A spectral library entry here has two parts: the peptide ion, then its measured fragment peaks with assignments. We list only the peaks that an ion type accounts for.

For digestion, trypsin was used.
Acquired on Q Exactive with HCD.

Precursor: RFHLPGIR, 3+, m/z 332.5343
[110.071] 100 imm. H | [112.087] 29 imm. R-NH3 |
[120.080] 8 imm. F | [127.087] 8 int(PG-CO) |
[129.113] 3 a1 | [143.118] 25 int(GI-CO) |
[155.081] 40 int(PG) | [157.108] 15 y1-H2O |
[158.092] 24 y1-NH3 | [171.113] 7 int(GI) |
[175.118] 52 y1 | [221.121] 1 b3++ |
[221.641] 5 y4++ | [257.138] 5 int(FH-CO) |
[268.164] 12 int(LPG) | [271.176] 7 y2-NH3 |
[276.181] 24 a2 | [285.135] 2 int(FH) |
[286.166] 3 b2-H2O | [287.148] 8 b2-NH3 |
[288.202] 3 y2 | [304.175] 27 b2 |
[328.196] 11 y3-NH3 | [345.223] 48 y3 |
[413.239] 50 a3 | [423.223] 17 b3-H2O |
[425.251] 23 y4-NH3 | [441.234] 79 b3 |
[442.279] 94 y4 | [526.323] 12 a4 |
[554.314] 3 b4 | [555.355] 2 y5
Posterior probability: 0.99

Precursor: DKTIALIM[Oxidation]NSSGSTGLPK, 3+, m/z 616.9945
[129.102] 71 y1-H2O | [130.086] 12 y1-NH3 |
[147.112] 26 y1 | [157.133] 6 int(IA-CO) |
[185.128] 8 int(IA) | [187.144] 22 int(TI-CO) |
[197.128] 6 int(TI-H2O) | [202.081] 6 int(NS) |
[215.138] 20 int(TI) | [226.118] 21 b2-H2O |
[226.153] 19 y2-H2O | [244.128] 17 b2 |
[244.165] 100 y2 | [261.126] 10 int(IM[Oxidation]) |
[262.085] 13 int(M[Oxidation]N) | [268.164] 6 int(GLP) |
[286.176] 16 int(TIA) | [298.211] 9 int(IAL) |
[327.167] 12 b3-H2O | [345.177] 9 b3 |
[349.116] 4 int(M[Oxidation]NS) | [374.208] 5 int(LIM[Oxidation]) |
[399.259] 8 int(TIAL) | [414.268] 9 y4 |
[440.249] 7 b4-H2O | [458.259] 9 b4 |
[511.286] 9 b5-H2O | [515.319] 7 y5 |
[529.294] 12 b5 | [624.370] 13 b6-H2O |
[642.379] 36 b6 | [659.371] 21 y7 |
[746.403] 31 y8 | [755.463] 12 b7 |
[833.436] 17 y9 | [930.452] 8 y10-NH3 |
[947.481] 17 y10
Posterior probability: 0.99

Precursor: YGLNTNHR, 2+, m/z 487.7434
[110.071] 27 imm. H | [112.087] 2 imm. R-NH3 |
[136.076] 100 imm. Y | [158.092] 5 y1-NH3 |
[175.119] 30 y1 | [193.096] 8 a2 |
[221.092] 16 b2 | [228.134] 2 int(LN) |
[312.177] 6 y2 | [334.175] 2 b3 |
[409.193] 2 y3-NH3 | [426.220] 6 y3 |
[527.266] 14 y4 | [623.300] 2 y5-H2O |
[624.285] 11 y5-NH3 | [641.310] 30 y5 |
[737.370] 1 y6-NH3 | [754.387] 10 y6 |
[794.384] 5 y7-NH3 | [811.415] 22 y7
Posterior probability: 0.99

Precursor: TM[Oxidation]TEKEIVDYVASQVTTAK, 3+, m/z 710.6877
[101.071] 9 imm. Q | [102.055] 4 imm. E |
[129.102] 54 y1-H2O | [130.086] 4 y1-NH3 |
[136.075] 100 imm. Y | [147.113] 12 y1 |
[218.149] 5 y2 | [249.090] 6 b2 |
[319.196] 11 y3 | [386.203] 2 int(VASQ) |
[420.244] 17 y4 | [519.313] 10 y5 |
[734.400] 19 y7 | [736.306] 4 b6 |
[787.431] 2 y8-H2O | [805.438] 40 y8 |
[849.388] 3 b7 | [904.499] 9 y9 |
[1063.498] 8 b9 | [1067.554] 2 y10 |
[1182.587] 2 y11
Posterior probability: 0.90